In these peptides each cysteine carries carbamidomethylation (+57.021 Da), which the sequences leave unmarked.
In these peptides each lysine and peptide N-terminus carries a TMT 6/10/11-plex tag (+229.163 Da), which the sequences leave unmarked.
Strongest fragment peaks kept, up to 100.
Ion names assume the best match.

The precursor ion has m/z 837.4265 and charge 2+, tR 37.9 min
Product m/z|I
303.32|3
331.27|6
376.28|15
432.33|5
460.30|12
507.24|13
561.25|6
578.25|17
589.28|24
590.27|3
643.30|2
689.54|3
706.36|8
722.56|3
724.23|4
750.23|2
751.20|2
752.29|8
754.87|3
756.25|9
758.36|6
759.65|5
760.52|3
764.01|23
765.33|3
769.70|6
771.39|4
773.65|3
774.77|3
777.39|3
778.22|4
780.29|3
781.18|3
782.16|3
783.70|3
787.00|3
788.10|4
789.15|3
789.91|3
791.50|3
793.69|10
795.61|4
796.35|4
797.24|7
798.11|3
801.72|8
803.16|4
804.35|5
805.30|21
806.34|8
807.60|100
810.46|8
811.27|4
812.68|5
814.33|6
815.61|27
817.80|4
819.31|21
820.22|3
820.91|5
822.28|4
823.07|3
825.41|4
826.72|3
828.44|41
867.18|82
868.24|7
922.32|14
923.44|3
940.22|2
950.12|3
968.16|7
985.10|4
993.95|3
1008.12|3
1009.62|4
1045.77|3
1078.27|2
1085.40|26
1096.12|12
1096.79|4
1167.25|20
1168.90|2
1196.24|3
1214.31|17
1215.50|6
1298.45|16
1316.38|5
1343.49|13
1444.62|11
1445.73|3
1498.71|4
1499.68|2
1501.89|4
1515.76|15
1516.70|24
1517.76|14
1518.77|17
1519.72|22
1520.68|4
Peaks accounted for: 331.27 [b1], 376.28 [y1], 460.30 [b2], 507.24 [y2], 578.25 [y3], 589.28 [b3], 590.27 [b3 isotope], 706.36 [y4], 724.23 [a4], 752.29 [b4], 807.60 [y5], 828.44 [precursor-H2O++], 867.18 [b5], 868.24 [b5 isotope], 922.32 [y6], 923.44 [y6 isotope], 1078.27 [b7-H2O], 1085.40 [y7], 1167.25 [b8], 1214.31 [y8], 1215.50 [y8 isotope], 1298.45 [b9], 1343.49 [y9]
Top candidate: TEEYDTQAMK, almost certain
Elemental formula: C66[13C]8H118N14[15N]2O25S | Theoretical neutral mass: 1672.8384 Da | Precursor mass error: +0.0 ppm | Cleavages seen: 9 of 9 | Protein: Lipid scramblase CLPTM1L (CLPTM1L, Q96KA5) | Neutral mass: 1672.838 Da | Stretches of unproven order: none

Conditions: This one is from Homo sapiens. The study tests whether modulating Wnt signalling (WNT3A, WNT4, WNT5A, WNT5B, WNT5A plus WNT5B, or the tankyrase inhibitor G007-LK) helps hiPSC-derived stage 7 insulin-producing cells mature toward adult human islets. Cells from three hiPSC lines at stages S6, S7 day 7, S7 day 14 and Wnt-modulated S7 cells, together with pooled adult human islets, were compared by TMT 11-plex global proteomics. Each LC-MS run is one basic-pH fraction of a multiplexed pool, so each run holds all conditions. Protein digestion was performed with trypsin. Acquisition details: instrument Orbitrap Fusion, fragmentation CID. Fragment m/z values are accurate only to about 0.5.